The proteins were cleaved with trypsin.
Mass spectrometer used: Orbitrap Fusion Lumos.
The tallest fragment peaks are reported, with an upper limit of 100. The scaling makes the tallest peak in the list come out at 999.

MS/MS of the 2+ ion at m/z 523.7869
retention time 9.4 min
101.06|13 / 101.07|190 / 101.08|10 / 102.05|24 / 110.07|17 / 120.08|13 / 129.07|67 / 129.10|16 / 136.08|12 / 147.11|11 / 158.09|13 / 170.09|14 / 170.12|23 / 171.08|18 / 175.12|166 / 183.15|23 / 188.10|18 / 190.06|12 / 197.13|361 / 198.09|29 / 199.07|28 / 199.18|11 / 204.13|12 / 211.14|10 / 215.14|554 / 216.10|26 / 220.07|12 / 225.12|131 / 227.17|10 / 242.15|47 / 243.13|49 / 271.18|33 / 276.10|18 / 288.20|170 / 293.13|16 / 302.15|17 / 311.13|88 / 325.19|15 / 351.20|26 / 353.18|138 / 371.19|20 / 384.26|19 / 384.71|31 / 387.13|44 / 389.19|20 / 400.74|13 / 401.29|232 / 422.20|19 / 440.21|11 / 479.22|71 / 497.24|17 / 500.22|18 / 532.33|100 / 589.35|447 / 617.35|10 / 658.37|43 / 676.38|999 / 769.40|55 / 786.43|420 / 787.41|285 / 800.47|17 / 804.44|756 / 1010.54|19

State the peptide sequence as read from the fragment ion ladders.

Precursor record: m/z 523.7869 | charge 2+ | neutral mass 1045.559 Da.

Start at 19.018 (water plus a proton) and follow the y series from the C-terminus:
y1 175.12: +156.10 = R
y2 288.20: +113.08 = L/I
y3 401.29: +113.09 = L/I
y4 532.33: +131.04 = M
y5 589.35: +57.02 = G
y6 676.38: +87.03 = S
y7 804.44: +128.06 = Q
From the end of the y ladder to the whole peptide (MH+): 242.13 = a gap (could be E + L/I, or K + N, in either order)

Series: b; read from: N-terminus; start: a proton (1.007):
b2 243.13: +242.12 = a gap (could be E + L/I, or K + N, in either order)
b3 371.19: +128.06 = Q

Sequence with mass gaps: <242.12>QSGMLLR. I and L are not distinguished.

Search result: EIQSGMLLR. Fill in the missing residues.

242.12 = EI (calculated 242.127)
Peptide mass: 1045.559 Da (calculated).

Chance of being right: 99%
Assigned peaks:
101.07  Q immonium
102.05  a1
158.09  y1-NH3
175.12  y1
188.10  int(QS-CO)
198.09  int(QS-H2O)
199.18  int(LL-CO)
215.14  a2
216.10  int(QS)
225.12  b2-H2O
227.17  int(LL)
242.15  int(IQ)
243.13  b2
271.18  y2-NH3
276.10  int(SGM)
288.20  y2
302.15  int(GML)
353.18  b3-H2O
371.19  b3
384.26  y3-NH3
389.19  int(SGML)
401.29  y3
440.21  b4-H2O
497.24  b5-H2O
532.33  y4
589.35  y5
658.37  y6-H2O
676.38  y6
786.43  y7-H2O
787.41  y7-NH3
804.44  y7